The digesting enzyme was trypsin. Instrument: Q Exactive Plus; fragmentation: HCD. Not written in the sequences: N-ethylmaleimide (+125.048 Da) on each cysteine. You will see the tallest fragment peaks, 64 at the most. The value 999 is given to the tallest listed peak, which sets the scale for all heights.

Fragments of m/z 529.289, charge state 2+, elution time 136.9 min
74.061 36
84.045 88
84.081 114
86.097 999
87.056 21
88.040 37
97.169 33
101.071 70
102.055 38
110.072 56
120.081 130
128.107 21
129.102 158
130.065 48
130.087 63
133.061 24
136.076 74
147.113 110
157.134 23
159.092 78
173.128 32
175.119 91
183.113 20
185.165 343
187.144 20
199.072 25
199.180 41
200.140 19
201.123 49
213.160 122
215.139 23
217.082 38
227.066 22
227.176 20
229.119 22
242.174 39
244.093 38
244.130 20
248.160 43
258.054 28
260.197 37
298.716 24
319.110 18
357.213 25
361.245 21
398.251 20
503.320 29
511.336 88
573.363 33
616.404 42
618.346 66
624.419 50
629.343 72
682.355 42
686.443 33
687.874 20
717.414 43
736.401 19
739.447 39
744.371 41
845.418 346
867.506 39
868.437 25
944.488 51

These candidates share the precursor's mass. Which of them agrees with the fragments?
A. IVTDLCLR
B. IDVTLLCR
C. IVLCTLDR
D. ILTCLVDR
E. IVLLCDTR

IVTDLCLR, option A. Matched b and y ions: 6 for A, 4 for B, 4 for C, 3 for D and 4 for E.

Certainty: high, 99%
Explained peaks:
immonium T: 74.061
immonium L/I: 86.097
immonium D: 88.040
int(VT-CO): 173.128
y_1: 175.119
int(VT-H2O): 183.113
a_2: 185.165
int(TD-H2O): 199.072
int(VT): 201.123
b_2: 213.160
int(TD): 217.082
int(DL): 229.119
y_4: 629.343
y_5: 744.371
y_6: 845.418
y_7: 944.488
Further peaks fit a co-eluting peptide: IRQLLDQVEQITK (3+, m/z 528.64): y_1 147.113, y_2 248.160, y_3 361.245, b_3 398.251, b_4 511.336, y_5 618.346, b_5 624.419, y_6 717.414, b_6 739.447, b_7 867.506